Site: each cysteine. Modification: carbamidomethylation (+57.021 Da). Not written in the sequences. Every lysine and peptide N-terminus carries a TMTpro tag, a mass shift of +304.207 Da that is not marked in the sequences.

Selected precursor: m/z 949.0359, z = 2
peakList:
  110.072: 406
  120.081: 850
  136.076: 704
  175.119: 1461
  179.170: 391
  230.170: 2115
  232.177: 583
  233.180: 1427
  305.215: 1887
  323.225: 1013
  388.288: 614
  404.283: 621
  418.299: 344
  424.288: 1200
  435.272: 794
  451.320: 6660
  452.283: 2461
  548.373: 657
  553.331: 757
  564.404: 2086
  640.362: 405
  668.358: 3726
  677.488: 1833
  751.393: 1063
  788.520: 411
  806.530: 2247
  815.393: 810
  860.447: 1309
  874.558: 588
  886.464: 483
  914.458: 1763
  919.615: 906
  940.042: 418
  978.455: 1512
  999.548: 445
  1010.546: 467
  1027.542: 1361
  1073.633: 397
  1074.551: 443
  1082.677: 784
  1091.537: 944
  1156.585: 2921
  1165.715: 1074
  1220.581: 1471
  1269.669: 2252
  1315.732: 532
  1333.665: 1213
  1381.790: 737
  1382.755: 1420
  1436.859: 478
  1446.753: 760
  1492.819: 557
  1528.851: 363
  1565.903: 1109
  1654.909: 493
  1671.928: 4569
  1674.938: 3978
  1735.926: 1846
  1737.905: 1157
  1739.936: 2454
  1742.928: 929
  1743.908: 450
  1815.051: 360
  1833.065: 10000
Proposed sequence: FTDM[Oxidation]YIELIK - 99%
Modifications: oxidation on M4
Formula: C76[13C]14H143N13[15N]4O24S
Share of listed intensity explained: 51%
Protein match: Atypical kinase COQ8A, mitochondrial (COQ8A, A0A9F2WD58)
Protein's organism: Python bivittatus
Stretches of unproven order: none
Marked peaks:
ion	m/z
y1	451.320
b3	668.358
b7-CH4SO	1156.585
b1	452.283
b8-CH4SO	1269.669
y4	806.530
y2	564.404
whole tag	305.215
y3	677.488
b5-CH4SO	914.458
b5	978.455
b7	1220.581
b9-CH4SO	1382.755
b6-CH4SO	1027.542
b8	1333.665
a1	424.288
y7-CH4SO	1165.715
b4-CH4SO	751.393
b6	1091.537
y5	919.615
imm(F)	120.081
b4	815.393
y6	1082.677
b9	1446.753
b2	553.331
y9-CH4SO	1381.790
imm(Y)	136.076
y4-H2O	788.520
a3	640.362

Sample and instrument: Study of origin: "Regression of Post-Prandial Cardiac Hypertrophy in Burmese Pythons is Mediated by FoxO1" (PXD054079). The sample was prepared from Python bivittatus. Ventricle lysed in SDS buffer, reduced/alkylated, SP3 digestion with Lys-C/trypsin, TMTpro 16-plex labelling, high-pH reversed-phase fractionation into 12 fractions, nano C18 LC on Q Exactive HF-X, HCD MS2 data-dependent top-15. Sample details: material: heart ventricle tissue; mixed: pooled feeding timepoints (TMT multiplex). Proteolysis: trypsin. The experiment used Q Exactive HF-X as its mass spectrometer. Where isotope peaks gave a fragment's charge, it was converted to its singly charged m/z.